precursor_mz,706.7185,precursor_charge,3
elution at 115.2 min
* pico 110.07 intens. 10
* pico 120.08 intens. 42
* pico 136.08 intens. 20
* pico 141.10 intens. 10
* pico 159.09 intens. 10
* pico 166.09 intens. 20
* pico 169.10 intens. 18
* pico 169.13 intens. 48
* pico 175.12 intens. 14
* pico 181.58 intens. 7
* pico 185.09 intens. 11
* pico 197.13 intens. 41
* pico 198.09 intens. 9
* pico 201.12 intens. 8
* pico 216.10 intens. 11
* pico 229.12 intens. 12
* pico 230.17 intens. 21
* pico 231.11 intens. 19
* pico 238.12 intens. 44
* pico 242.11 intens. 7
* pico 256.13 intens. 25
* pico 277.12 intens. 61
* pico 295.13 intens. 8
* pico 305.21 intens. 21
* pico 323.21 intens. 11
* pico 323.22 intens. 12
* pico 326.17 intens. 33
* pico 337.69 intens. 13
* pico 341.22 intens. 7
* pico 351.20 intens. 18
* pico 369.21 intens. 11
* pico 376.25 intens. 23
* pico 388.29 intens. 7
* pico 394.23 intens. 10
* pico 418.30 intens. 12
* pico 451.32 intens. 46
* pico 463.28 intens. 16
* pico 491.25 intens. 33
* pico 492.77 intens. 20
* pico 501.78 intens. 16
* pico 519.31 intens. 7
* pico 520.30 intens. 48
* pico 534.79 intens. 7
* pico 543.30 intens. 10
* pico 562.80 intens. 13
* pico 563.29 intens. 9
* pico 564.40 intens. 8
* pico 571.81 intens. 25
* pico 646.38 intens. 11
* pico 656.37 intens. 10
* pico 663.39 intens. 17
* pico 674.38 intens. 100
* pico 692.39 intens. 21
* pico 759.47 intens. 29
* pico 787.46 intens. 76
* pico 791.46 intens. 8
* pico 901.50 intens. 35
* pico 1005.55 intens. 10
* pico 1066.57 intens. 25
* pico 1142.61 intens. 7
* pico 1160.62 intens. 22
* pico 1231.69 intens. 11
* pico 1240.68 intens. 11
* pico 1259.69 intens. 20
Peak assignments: y1+ +F (166.09); y2+ +E (295.13); y4+ +PV (491.25); b1+ +(+304.21)-A (376.25); b2+ +S (463.28); b3+ +G (520.30); b5+ +PG (674.38); b6+ +L (787.46); b7+ +N (901.50); b10+ +TTG (1160.62); b11+ +V (1259.69); y2-H2O+ (277.12); b5-H2O+ (656.37); b10-H2O+ (1142.61); a5+ (646.38); a6+ (759.47); a11+ (1231.69); internal-PAS-H2O (238.12); internal-SGP (242.11); internal-PAS (256.13); internal-PVE (326.17); internal-PASL (369.21); immonium F (120.08); cleaved tag (305.21)
Proposed peptide: (+304.21)-ASGPGLNTTGVPASLPVEF
Confidence: 0.99
Modifications: a TMTpro tag on the N-terminus; Cleavages seen: 11 of 18; Source protein: Filamin-A (Flna, Q8BTM8); Species: Mus musculus; Observed mass: 2117.134 Da; Peptide ends: one end was not made by the enzyme

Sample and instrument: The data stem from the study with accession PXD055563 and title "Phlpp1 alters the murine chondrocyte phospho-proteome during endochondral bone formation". Sampled organism(s): Mus musculus. Recorded for this sample: material: chondrocytes; extract: total protein (unenriched); fraction: 03. Enzymatic digestion was performed using trypsin. MS used: Orbitrap Fusion Lumos.